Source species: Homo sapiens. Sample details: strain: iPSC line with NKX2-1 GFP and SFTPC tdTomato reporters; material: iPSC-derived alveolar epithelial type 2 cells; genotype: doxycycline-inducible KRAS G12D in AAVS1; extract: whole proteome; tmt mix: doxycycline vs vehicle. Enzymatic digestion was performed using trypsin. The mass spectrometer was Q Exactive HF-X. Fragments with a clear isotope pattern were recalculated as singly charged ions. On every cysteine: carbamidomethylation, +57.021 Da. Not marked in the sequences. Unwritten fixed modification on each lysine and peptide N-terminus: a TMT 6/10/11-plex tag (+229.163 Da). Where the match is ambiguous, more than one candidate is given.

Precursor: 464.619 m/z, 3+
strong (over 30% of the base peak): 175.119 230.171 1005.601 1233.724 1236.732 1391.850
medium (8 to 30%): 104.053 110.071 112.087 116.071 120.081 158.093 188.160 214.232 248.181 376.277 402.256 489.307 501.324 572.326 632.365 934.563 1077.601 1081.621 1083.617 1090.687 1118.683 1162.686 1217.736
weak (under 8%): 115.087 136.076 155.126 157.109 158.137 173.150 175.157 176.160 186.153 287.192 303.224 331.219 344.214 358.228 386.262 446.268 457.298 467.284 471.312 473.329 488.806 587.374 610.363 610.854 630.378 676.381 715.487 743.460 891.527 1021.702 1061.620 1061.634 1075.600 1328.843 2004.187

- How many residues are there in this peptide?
  Number of residues: 8.

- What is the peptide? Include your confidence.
  TAVMIKDR
P(correct): 0.98

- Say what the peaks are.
  104.053 -> M immonium; 112.087 -> R-NH3 immonium; 157.109 -> y1-H2O; 158.093 -> y1-NH3; 175.119 -> y1; 230.171 -> cleaved tag; 303.224 -> a1; 331.219 -> b1; 402.256 -> b2; 446.268 -> y5²⁺; 473.329 -> a3; 501.324 -> b3; 630.378 -> y3-NH3; 632.365 -> b4; 743.460 -> y4-NH3; 891.527 -> y5; 1061.634 -> y7; 1217.736 -> b7; 1391.850 -> precursor

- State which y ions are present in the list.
  y1, y5 and y7.

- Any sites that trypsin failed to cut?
  Yes; the enzyme missed 1, after K6.

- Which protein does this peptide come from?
  Telomeric repeat-binding factor 2 (TERF2, Q15554), residues 525 to 532.